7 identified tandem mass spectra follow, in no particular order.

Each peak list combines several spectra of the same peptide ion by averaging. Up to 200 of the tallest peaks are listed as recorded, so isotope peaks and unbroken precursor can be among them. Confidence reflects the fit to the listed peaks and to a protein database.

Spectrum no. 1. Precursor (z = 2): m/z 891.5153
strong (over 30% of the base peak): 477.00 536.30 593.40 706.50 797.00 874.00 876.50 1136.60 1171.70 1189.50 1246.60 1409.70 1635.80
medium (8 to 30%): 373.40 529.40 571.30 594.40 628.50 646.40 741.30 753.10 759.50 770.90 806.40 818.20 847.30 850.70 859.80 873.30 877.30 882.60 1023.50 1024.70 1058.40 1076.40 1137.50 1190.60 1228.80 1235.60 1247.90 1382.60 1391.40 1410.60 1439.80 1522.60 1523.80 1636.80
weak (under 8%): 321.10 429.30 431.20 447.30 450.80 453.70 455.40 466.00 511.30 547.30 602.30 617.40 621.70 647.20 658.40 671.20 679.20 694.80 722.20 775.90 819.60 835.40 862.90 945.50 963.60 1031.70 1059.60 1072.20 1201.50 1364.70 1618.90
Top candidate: AVATGFVLM[Oxidation]GLIGYIIK, firm, 99%
Mods: oxidation on M9
Order not shown by the fragments: A1-V2
Assignments: 373.40 y(3) | 536.30 y(4) | 593.40 y(5) | 706.50 y(6) | 819.60 y(7) | 876.50 y(8) | 1023.50 y(9) | 1136.60 y(10) | 1235.60 y(11) | 1382.60 y(12) | 1439.80 y(13) | 770.90 y(14)++ | 806.40 y(15)++ | 547.30 b(6) | 646.40 b(7) | 759.50 b(8) | 963.60 b(10) | 1076.40 b(11) | 1189.50 b(12) | 1246.60 b(13) | 1409.70 b(14) | 1522.60 b(15) | 1635.80 b(16) | 1364.70 y(12)-H2O | 529.40 b(6)-H2O | 741.30 b(8)-H2O | 945.50 b(10)-H2O | 1058.40 b(11)-H2O | 1171.70 b(12)-H2O | 1228.80 b(13)-H2O | 1618.90 b(16)-NH3 | 882.60 parent-H2O++ | 594.40 y(5) M+1 | 1024.70 y(9) M+1 | 1059.60 b(11)-H2O M+1 | 1137.50 y(10) M+1 | 1190.60 b(12) M+1 | 1410.60 b(14) M+1 | 1636.80 b(16) M+1

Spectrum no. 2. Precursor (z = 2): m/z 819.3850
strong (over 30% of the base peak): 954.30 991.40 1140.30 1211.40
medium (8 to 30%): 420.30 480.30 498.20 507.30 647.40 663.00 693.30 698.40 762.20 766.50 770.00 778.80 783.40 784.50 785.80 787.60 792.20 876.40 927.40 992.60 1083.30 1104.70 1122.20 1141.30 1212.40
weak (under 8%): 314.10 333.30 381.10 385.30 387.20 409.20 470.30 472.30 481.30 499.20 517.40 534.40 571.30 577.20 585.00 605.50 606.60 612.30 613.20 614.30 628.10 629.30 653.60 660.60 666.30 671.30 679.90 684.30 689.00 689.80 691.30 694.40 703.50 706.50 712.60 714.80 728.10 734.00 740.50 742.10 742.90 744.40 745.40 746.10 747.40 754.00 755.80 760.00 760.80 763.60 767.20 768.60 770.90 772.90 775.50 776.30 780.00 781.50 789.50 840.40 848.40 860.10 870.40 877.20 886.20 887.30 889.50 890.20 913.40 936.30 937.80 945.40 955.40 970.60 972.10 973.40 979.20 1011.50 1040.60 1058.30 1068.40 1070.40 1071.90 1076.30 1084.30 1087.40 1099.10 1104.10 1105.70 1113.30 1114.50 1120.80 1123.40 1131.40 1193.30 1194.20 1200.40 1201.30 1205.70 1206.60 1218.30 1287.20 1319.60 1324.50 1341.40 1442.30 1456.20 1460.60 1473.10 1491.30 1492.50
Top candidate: ELALAGENM[Oxidation]WSSWK, firm, 99%
Mods: oxidation on M9
Order not shown by the fragments: E1-L2, S12-K14
Assignments: 420.30 y(3) | 507.30 y(4) | 693.30 y(5) | 840.40 y(6) | 954.30 y(7) | 1083.30 y(8) | 1140.30 y(9) | 1211.40 y(10) | 1324.50 y(11) | 663.00 y(11)++ | 698.40 y(12)++ | 314.10 b(3) | 498.20 b(5) | 684.30 b(7) | 945.40 b(9) | 1131.40 b(10) | 936.30 y(7)-H2O | 409.20 b(4)-H2O | 480.30 b(5)-H2O | 666.30 b(7)-H2O | 927.40 b(9)-H2O | 1200.40 b(11)-H2O | 470.30 a(5) | 955.40 y(7) M+1 | 1084.30 y(8) M+1 | 1141.30 y(9) M+1 | 1212.40 y(10) M+1

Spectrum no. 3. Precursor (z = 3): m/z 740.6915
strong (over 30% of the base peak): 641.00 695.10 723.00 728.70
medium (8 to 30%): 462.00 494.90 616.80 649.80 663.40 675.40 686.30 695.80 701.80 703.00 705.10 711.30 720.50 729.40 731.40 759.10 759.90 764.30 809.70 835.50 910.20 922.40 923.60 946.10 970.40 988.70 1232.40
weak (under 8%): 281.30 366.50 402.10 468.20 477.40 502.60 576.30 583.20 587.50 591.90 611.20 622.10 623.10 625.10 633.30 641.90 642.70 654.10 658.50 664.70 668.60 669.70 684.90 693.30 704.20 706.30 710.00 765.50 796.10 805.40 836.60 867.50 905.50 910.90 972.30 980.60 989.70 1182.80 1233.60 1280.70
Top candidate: ENSASNTQRPNVSATSNSTVR, firm, 99%
Mods: none
Order not shown by the fragments: E1-A4, S5-N6, P10-V12, N17-R21
Assignments: 576.30 y(5) | 663.40 y(6) | 764.30 y(7) | 835.50 y(8) | 922.40 y(9) | 1232.40 y(12) | 616.80 y(12)++ | 695.10 y(13)++ | 759.10 y(14)++ | 809.70 y(15)++ | 910.20 y(17)++ | 402.10 b(4) | 494.90 b(9)++ | 649.80 b(12)++ | 693.30 b(13)++ | 728.70 b(14)++ | 970.40 b(9)-H2O | 641.00 b(12)-H2O++ | 462.00 y(4) or y(9)++ | 836.60 y(8) M+1 | 1233.60 y(12) M+1

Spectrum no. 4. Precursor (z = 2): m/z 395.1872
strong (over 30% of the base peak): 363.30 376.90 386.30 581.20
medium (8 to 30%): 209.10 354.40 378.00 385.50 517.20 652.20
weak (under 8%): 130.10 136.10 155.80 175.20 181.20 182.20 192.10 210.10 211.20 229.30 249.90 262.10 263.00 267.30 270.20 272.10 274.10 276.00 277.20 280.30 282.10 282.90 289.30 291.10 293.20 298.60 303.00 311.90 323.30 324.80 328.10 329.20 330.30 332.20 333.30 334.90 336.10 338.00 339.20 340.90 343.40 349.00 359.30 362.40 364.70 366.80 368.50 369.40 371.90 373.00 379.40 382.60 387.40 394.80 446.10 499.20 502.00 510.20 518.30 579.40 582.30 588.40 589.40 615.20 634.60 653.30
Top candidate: HAAM[Oxidation]TSR, firm, 99%
Mods: oxidation on M4
Order not shown by the fragments: A3-M4, T5-R7
Assignments: 363.30 y(3) | 581.20 y(5) | 652.20 y(6) | 209.10 b(2) | 181.20 a(2) | 386.30 parent-H2O++ | 582.30 y(5) M+1 | 653.30 y(6) M+1

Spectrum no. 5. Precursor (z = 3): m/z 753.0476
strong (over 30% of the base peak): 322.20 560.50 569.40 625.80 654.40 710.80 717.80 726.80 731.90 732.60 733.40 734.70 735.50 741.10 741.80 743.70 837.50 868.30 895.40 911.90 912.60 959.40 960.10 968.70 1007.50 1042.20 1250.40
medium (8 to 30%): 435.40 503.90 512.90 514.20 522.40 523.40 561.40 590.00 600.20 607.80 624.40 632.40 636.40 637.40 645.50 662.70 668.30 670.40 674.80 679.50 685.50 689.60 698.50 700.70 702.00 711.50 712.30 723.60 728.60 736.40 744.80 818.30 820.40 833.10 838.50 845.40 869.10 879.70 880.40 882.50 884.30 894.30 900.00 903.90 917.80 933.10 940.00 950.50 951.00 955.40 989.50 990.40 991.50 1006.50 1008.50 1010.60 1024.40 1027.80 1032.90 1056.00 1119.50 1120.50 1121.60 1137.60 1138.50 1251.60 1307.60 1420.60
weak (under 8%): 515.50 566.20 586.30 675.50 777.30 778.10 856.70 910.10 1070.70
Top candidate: FAQM[Oxidation]TAEQTLIGLSNNSIFR, firm, 99%
Mods: oxidation on M4
Order not shown by the fragments: A2-M4, T5-E7, Q8-T9, S14-N15
Assignments: 322.20 y(2) | 435.40 y(3) | 522.40 y(4) | 636.40 y(5) | 837.50 y(7) | 950.50 y(8) | 1007.50 y(9) | 731.90 y(13)++ | 882.50 y(16)++ | 1056.00 y(19)++ | 1024.40 b(9) | 1137.60 b(10) | 569.40 b(10)++ | 625.80 b(11)++ | 1307.60 b(12) | 654.40 b(12)++ | 1420.60 b(13) | 710.80 b(13)++ | 868.30 b(16)++ | 911.90 b(17)++ | 968.70 b(18)++ | 1042.20 b(19)++ | 820.40 y(7)-NH3 | 989.50 y(9)-H2O | 777.30 b(7)-H2O | 1006.50 b(9)-H2O | 645.50 b(12)-H2O++ | 702.00 b(13)-H2O++ | 560.50 b(10)-H2O++ or y(10)++ | 523.40 y(4) M+1 | 637.40 y(5) M+1 | 838.50 y(7) M+1 | 1008.50 y(9) M+1 | 1138.50 b(10) M+1

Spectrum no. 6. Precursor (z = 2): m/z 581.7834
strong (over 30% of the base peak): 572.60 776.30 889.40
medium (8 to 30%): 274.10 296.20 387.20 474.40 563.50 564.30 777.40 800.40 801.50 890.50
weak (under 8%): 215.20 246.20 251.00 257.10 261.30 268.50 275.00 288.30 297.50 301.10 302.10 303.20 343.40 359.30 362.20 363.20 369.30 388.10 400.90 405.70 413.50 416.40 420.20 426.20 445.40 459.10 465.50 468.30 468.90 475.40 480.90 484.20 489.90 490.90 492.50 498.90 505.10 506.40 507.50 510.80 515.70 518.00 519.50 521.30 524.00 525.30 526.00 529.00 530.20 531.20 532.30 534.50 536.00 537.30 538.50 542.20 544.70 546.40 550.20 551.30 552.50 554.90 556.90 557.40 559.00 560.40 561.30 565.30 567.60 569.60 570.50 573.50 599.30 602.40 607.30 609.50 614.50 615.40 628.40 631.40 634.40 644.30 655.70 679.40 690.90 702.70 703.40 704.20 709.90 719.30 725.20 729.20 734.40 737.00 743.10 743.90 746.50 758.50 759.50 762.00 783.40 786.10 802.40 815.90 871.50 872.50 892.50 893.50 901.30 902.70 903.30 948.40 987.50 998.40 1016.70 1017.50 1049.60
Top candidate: IC[Carbamidomethyl]LPDGSC[Carbamidomethyl]IK, firm, 99%
Mods: carbamidomethylation on C2 and carbamidomethylation on C8
Order not shown by the fragments: I1-C2, P4-D5, G6-K10
Assignments: 564.30 y(5) | 776.30 y(7) | 889.40 y(8) | 274.10 b(2) | 387.20 b(3) | 599.30 b(5) | 871.50 y(8)-H2O | 572.60 parent-H2O++ | 388.10 b(3) M+1 | 565.30 y(5) M+1 | 777.40 y(7) M+1 | 890.50 y(8) M+1

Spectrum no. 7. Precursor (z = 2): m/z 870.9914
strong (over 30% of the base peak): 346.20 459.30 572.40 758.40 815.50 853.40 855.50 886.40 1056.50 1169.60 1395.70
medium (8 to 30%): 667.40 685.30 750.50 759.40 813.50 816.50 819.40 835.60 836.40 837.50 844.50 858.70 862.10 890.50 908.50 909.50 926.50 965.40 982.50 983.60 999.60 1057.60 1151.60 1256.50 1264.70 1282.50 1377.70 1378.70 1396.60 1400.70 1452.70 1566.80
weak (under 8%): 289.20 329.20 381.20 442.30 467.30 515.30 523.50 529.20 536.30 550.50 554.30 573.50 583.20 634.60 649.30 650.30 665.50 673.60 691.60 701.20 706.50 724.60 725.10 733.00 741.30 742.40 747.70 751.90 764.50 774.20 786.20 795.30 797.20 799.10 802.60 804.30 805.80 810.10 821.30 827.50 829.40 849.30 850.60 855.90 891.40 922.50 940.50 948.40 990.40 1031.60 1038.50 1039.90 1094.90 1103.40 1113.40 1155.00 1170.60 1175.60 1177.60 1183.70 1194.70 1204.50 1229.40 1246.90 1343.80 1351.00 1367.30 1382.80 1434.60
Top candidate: GALVGSSLGIAGWLIGNR, firm, 99%
Mods: none
Order not shown by the fragments: G1-L3, S7-L8, W13-L14
Assignments: 289.20 y(2) | 346.20 y(3) | 459.30 y(4) | 758.40 y(6) | 815.50 y(7) | 886.40 y(8) | 999.60 y(9) | 1056.50 y(10) | 1256.50 y(12) | 1343.80 y(13) | 1400.70 y(14) | 750.50 y(15)++ | 685.30 b(8) | 742.40 b(9) | 855.50 b(10) | 926.50 b(11) | 983.60 b(12) | 1282.50 b(14) | 1395.70 b(15) | 1452.70 b(16) | 1566.80 b(17) | 329.20 y(3)-NH3 | 442.30 y(4)-NH3 | 982.50 y(9)-NH3 | 1382.80 y(14)-H2O | 467.30 b(6)-H2O | 667.40 b(8)-H2O | 837.50 b(10)-H2O | 908.50 b(11)-H2O | 965.40 b(12)-H2O | 1151.60 b(13)-H2O | 1264.70 b(14)-H2O | 1377.70 b(15)-H2O | 827.50 a(10) | 572.40 y(5) or b(7) | 1169.60 y(11) or b(13) | 862.10 parent-H2O++ | 759.40 y(6) M+1 | 816.50 y(7) M+1 | 909.50 b(11)-H2O M+1 | 1057.60 y(10) M+1 | 1378.70 b(15)-H2O M+1 | 1396.60 b(15) M+1

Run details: Source species: Schizosaccharomyces pombe. Fragmentation was carried out by CID. The fragment scans are low resolution (about ±0.5 m/z).